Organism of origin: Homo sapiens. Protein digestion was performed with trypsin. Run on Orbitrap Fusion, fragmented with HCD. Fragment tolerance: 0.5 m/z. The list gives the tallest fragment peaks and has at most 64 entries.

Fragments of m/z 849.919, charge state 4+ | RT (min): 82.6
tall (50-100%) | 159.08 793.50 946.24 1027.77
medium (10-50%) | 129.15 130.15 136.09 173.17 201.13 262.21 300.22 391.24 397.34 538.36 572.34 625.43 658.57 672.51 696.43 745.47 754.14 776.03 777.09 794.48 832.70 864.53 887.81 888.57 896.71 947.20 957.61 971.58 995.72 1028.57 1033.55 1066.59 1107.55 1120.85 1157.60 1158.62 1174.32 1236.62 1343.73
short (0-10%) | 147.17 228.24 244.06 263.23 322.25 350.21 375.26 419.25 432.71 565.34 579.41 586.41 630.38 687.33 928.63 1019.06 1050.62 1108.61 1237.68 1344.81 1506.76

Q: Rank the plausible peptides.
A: AEVIDKNSGGWWYVQIGEKEGWAPASYIDK
Assignment confidence: high, 99%

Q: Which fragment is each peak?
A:
  147.17 y1
  262.21 y2
  375.26 y3
  538.36 y4
  625.43 y5
  696.43 y6
  793.50 y7
  397.34 y7(2+)
  864.53 y8
  432.71 y8(2+)
  1050.62 y9
  1107.55 y10
  1236.62 y11
  776.03 y14(2+)
  832.70 y15(2+)
  896.71 y16(2+)
  946.24 y17(2+)
  1027.77 y18(2+)
  1120.85 y19(2+)
  995.72 y26(3+)
  1066.59 y28(3+)
  201.13 b2
  300.22 b3
  971.58 b10
  1157.60 b11
  579.41 b11(2+)
  1343.73 b12
  672.51 b12(2+)
  1506.76 b13
  754.14 b13(2+)
  1174.32 b21(2+)
  129.15 y1-H2O
  130.15 y1-NH3
  173.17 a2
  1033.55 y9-NH3 or y27(3+)
  136.09 immonium Y
  159.08 immonium W
  794.48 y7 isotope
  1108.61 y10 isotope
  1158.62 b11 isotope
  1237.68 y11 isotope
  1344.81 b12 isotope

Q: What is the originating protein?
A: SH3 and PX domain-containing protein 2A (SH3PXD2A, Q5TCZ1), residues 475 to 504.